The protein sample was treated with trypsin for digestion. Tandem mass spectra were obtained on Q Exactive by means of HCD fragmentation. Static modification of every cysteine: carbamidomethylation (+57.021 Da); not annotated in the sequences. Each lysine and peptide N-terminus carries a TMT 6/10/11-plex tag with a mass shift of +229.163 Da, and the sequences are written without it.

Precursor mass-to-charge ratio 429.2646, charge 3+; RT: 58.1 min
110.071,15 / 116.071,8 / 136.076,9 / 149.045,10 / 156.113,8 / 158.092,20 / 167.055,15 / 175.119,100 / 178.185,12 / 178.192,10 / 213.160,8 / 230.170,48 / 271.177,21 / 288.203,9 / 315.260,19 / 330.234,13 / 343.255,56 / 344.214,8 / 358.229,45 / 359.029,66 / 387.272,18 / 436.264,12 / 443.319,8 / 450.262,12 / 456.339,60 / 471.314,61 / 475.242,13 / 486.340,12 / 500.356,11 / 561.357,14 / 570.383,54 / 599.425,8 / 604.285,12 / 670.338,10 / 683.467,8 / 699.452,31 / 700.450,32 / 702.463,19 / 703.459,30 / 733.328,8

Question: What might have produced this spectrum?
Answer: GDRELVVLR - 99%

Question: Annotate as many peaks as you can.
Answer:
  158.092 y1-NH3+
  175.119 y1+
  230.170 intact tag
  271.177 y2-NH3+
  288.203 y2+
  387.272 y3+
  450.262 b6++
  486.340 y4+
  599.425 y5+
  670.338 b4-NH3+

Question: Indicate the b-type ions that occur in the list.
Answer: b6.

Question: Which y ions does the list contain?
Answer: y1, y2, y3, y4 and y5.